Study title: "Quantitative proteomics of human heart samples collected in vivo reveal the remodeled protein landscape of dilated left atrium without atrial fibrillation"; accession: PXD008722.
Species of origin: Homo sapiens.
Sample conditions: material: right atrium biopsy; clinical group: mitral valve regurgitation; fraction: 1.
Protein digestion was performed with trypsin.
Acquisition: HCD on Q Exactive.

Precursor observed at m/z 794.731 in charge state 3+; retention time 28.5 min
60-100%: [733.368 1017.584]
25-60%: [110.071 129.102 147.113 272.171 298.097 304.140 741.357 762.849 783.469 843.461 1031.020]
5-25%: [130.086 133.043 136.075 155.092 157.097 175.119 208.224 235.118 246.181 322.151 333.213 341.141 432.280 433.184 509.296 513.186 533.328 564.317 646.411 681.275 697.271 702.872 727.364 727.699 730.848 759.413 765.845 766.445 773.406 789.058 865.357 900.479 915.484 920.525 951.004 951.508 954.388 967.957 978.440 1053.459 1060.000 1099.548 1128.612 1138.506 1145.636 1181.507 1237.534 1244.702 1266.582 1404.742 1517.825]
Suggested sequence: SPHC[Carbamidomethyl]TNPALC[Carbamidomethyl]VQPHHITVSVK
ID confidence: very strong, 99%
Share of listed intensity explained: 74%
Backbone bonds with an ion: 18 of 20
Source protein: Nuclear factor 1 B-type (NFIB, O00712)
Protein positions: 154-174
Protein's organism: Homo sapiens
Order taken from the database: S1-P2, P7-A8
Fragment matches: 733.368 -> y19+++ | 1017.584 -> y9+ | 110.071 -> immonium H | 147.113 -> y1+ | 298.097 -> int(HC[Carbamidomethyl]) | 843.461 -> y15++ | 129.102 -> y1-H2O+ | 783.469 -> y7+ | 1031.020 -> y18++ | 304.140 -> b3-H2O+ | 513.186 -> int(HC[Carbamidomethyl]TN) | 333.213 -> y3+ | 1404.742 -> y12+ | 509.296 -> y9++ | 130.086 -> y1-NH3+ | 766.445 -> y7-NH3+ | 951.508 -> y17++ 13C | 133.043 -> immonium C(cam) | 697.271 -> b6+ | 433.184 -> b8++ | 978.440 -> b9+ | 322.151 -> b3+ | 951.004 -> y17++ | 900.479 -> y16++ | 533.328 -> y5+ | 1145.636 -> y10+ | 920.525 -> y8+ | 235.118 -> int(PH) | 1128.612 -> y10-NH3+ | 1099.548 -> y19++ | 646.411 -> y6+ | 865.357 -> b8+ | 157.097 -> a2+ | 702.872 -> y12++ | 246.181 -> y2+ | 1517.825 -> y13+ | 1244.702 -> y11+ | 789.058 -> p-NH3+++ | 432.280 -> y4+ | 1237.534 -> b11+ | 1060.000 -> b19-H2O++ | 759.413 -> y13++ | 564.317 -> y10-H2O++